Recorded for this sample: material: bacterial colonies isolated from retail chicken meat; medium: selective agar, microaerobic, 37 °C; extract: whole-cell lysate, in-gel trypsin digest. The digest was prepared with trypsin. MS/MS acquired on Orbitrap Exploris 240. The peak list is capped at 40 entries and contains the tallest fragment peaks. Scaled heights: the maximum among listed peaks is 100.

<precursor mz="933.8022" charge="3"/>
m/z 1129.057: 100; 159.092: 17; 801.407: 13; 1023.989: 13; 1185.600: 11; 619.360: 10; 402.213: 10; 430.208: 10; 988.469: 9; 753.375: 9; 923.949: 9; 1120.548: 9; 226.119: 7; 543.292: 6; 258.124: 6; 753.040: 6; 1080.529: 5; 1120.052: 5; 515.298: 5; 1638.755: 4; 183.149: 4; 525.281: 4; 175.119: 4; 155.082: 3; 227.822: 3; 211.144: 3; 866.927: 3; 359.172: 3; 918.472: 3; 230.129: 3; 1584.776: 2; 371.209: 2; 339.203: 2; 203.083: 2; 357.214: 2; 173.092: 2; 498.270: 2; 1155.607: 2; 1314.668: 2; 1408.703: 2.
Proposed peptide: ATAWLPLAENMPGSSAQRPSDVLTMR
How sure: 90%
Molecular formula: C120H195N35O38S2; Monoisotopic mass: 2798.3844 Da; Error: +0.1 ppm; Intensity explained: 88%; Cleavages seen: 12 of 25; Observed mass: 2798.385 Da; Order taken from the database: A1-T2, A3-W4, P12-R18, P19-D21, V22-M25
Peak assignments: 175.119: y1, 619.360: y5, 918.472: y8, 801.407: y15^2, 866.927: y16^2, 923.949: y17^2, 988.469: y18^2, 1023.989: y19^2, 1080.529: y20^2, 1129.057: y21^2, 1185.600: y22^2, 173.092: b2, 430.208: b4, 543.292: b5, 1584.776: y15-NH3, 1120.052: y21-H2O^2, 1120.548: y21-NH3^2, 155.082: b2-H2O, 226.119: b3-H2O, 525.281: b5-H2O, 402.213: a4, 515.298: a5, 183.149: int(LP-CO), 211.144: int(LP), 230.129: int(AW-CO), 258.124: int(AW), 359.172: int(TAW), 371.209: int(AWL), 159.092: immonium W